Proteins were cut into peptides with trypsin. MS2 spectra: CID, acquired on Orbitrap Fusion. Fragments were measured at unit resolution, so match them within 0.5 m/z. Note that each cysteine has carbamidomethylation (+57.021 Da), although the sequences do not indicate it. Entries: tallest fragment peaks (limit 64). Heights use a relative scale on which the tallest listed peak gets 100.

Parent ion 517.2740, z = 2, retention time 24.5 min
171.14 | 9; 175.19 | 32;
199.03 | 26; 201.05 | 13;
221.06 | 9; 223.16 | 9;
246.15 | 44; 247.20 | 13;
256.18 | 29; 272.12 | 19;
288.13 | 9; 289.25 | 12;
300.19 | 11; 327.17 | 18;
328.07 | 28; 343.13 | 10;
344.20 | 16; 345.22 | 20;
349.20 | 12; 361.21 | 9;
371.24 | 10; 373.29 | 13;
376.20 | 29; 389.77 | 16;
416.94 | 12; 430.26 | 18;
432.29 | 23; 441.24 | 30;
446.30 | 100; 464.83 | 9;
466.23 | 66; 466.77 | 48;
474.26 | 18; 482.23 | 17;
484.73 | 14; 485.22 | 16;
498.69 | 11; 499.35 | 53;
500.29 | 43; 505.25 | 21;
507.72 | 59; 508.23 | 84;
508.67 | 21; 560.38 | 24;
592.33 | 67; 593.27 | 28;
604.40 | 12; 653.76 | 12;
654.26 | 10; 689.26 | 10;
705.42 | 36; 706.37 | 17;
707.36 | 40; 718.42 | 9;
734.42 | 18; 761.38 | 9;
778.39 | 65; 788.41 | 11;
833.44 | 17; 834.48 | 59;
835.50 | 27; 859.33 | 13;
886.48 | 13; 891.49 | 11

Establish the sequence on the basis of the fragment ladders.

From precursor m/z 517.2740 and charge 2+, the neutral mass comes to 1032.533 Da.

The y-ion series, read from the C-terminus, with a start of 19.018 (water plus a proton):
y1 175.19: +156.17 = R
y2 246.15: +70.96 = A
y3 345.22: +99.07 = V
y4 432.29: +87.07 = S
y5 560.38: +128.09 = K/Q
y6 707.36: +146.98 = tentatively F, or M(+15.99)
y7 778.39: +71.03 = A
y8 891.49: +113.10 = L/I
Delta mass, final y ion to intact peptide (MH+): 142.05 = tentatively A + A

b series from the N-terminal end, starting value H+ (1.007):
b(n) 256.18: +255.17 = tentatively R + V, order unknown
b(n) 327.17: +70.99 = A
b(n) 474.26: +147.09 = tentatively F, or M(+15.99)
b(n) 689.26: +215.00 = tentatively K/Q + S, or N + T, order unknown
b(n) 788.41: +99.15 = V
The gap from the last b ion to the whole peptide (MH+, less water) is 227.12, which corresponds to tentatively A + R, or K/Q + V, or L/I + N, order unknown

Partial sequence: [142.05]LA[147.09](K/Q)SVAR. L = Leu or Ile.

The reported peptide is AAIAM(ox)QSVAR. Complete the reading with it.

142.05 Da is AA, whose residues add up to 142.074.
147.09 Da is M(ox), whose residues add up to 147.035.
Calculated mass 1032.539 Da; observed 1032.533 Da.

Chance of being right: 99%
Peak annotations: y1 = 175.19; y2 = 246.15; b3 = 256.18; b4 = 327.17; y3 = 345.22; y7++ = 389.77; y4 = 432.29; y8++ = 446.30; b5 = 474.26; prec-H2O++ = 508.23; y5 = 560.38; b7 = 689.26; y6 = 707.36; y7-NH3 = 761.38; y7 = 778.39; b8 = 788.41; y8 = 891.49